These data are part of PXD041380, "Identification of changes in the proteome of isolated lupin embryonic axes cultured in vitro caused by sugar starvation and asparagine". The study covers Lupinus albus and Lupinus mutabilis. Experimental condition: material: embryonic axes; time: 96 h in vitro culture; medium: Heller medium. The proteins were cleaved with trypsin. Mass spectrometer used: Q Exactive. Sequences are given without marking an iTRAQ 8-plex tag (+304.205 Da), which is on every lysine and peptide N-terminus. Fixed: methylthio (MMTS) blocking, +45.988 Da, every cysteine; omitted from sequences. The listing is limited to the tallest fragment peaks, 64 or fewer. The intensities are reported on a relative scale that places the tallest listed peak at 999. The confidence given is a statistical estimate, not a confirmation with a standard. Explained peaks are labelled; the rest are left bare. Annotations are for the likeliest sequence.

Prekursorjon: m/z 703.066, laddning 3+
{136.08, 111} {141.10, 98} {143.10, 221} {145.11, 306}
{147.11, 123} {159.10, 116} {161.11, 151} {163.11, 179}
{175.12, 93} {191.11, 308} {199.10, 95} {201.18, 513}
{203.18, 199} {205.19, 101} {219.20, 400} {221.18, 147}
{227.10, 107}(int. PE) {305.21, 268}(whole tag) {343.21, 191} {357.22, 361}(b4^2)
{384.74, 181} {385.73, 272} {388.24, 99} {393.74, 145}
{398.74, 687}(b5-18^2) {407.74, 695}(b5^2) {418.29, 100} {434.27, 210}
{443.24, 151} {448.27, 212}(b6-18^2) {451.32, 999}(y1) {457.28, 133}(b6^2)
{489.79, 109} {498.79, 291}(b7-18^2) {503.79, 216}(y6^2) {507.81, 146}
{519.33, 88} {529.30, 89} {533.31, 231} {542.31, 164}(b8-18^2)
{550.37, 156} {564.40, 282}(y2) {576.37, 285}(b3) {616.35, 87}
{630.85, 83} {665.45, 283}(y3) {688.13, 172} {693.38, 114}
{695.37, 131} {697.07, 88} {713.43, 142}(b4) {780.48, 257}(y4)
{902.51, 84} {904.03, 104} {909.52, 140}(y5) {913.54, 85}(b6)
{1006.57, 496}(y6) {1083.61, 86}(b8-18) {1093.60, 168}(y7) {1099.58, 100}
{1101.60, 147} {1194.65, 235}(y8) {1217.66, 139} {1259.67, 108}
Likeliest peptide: TIGHTVTSPEDTIK, probability 99%
Elemental formula: C78[13C]14H155N23[15N]2O30; Calculated monoisotopic mass: 2106.1782 Da; Backbone bonds with an ion: 11 of 13; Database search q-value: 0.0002; Measured neutral mass: 2106.176 Da; Residues the ladder does not order: T1-G3